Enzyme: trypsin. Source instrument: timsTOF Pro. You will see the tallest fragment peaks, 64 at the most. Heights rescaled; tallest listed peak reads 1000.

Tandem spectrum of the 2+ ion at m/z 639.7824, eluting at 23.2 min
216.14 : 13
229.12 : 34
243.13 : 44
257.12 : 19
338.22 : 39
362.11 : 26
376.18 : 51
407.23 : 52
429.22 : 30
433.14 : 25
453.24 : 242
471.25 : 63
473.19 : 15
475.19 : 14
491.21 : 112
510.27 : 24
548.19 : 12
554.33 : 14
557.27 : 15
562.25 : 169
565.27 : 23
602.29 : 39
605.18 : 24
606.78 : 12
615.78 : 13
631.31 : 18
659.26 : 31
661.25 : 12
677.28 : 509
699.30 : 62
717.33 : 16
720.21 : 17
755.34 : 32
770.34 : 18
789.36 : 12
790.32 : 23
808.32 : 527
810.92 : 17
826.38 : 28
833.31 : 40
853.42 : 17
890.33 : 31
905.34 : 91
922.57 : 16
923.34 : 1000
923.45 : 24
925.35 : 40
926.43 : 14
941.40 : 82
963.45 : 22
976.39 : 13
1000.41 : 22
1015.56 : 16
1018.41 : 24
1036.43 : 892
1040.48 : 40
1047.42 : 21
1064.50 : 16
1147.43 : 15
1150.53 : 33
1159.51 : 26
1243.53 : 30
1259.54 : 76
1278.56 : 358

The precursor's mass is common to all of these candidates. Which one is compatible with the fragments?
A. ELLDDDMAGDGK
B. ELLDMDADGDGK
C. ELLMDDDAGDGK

Selected: B, ELLDMDADGDGK. b and y ions with a match: 6 for A, 10 for B and 7 for C.

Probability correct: 99%
Peak annotations: y4+ (376.18); y5+ (491.21); y6+ (562.25); y7+ (677.28); y8+ (808.32); y9+ (923.34); y10+ (1036.43); b2+ (243.13); b4+ (471.25); b5+ (602.29); y5-H2O+ (473.19); y7-H2O+ (659.26); y8-H2O+ (790.32); y9-H2O+ (905.34); y10-H2O+ (1018.41); b4-H2O+ (453.24); b6-H2O+ (699.30); b7-H2O+ (770.34); prec+ (1278.56); LD internal (229.12); DMDA internal (433.14); LDMD internal (475.19)